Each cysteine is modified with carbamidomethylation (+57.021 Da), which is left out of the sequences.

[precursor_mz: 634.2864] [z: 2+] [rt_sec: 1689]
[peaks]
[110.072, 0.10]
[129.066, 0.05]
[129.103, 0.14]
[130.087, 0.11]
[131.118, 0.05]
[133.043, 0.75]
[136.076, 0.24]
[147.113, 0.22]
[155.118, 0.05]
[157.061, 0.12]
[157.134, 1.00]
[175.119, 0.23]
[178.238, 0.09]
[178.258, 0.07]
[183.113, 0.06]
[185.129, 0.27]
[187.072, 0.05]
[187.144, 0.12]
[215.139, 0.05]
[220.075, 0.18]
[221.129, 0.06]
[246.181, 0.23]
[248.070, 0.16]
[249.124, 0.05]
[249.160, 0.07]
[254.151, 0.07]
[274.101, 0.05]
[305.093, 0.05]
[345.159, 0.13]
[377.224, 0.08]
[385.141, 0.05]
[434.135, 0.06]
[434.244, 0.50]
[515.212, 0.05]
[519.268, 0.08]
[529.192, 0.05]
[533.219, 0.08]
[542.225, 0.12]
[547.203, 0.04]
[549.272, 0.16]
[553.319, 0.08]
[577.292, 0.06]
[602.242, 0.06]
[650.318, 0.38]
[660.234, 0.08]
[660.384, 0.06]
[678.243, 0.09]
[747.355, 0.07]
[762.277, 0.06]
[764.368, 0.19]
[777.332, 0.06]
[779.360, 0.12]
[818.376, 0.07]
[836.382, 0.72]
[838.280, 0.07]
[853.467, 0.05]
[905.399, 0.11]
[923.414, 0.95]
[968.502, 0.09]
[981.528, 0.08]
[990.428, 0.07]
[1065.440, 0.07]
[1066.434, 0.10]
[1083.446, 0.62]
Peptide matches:
* ALCSGETDGMVK (secure)
PTMs: only the fixed ones; Monoisotopic mass: 1266.5584 Da; Matched intensity: 71%; Bonds covered: 10 of 11; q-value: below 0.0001; Neutral mass: 1266.558 Da
Identified fragments: 129.10 -> y1-H2O, 130.09 -> y1-NH3, 133.04 -> immonium C(cam), 147.11 -> y1, 157.13 -> a2, 185.13 -> b2, 187.07 -> internal GE, 220.08 -> internal CS-CO, 246.18 -> y2, 248.07 -> internal CS, 274.10 -> internal SGE, 305.09 -> internal CSG, 345.16 -> b3, 377.22 -> y3, 434.14 -> internal CSGE, 434.24 -> y4, 533.22 -> y10-H2O++, 542.23 -> y10++, 549.27 -> y5, 650.32 -> y6, 779.36 -> y7, 818.38 -> y8-H2O, 836.38 -> y8, 905.40 -> y9-H2O, 923.41 -> y9, 1065.44 -> y10-H2O, 1083.45 -> y10

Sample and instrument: The sample is from Moorella thermoacetica ATCC 39073. Conditions of this sample: strain: ATCC 39073. Enzyme: trypsin. Instrument: Orbitrap Fusion Lumos; fragmentation: HCD.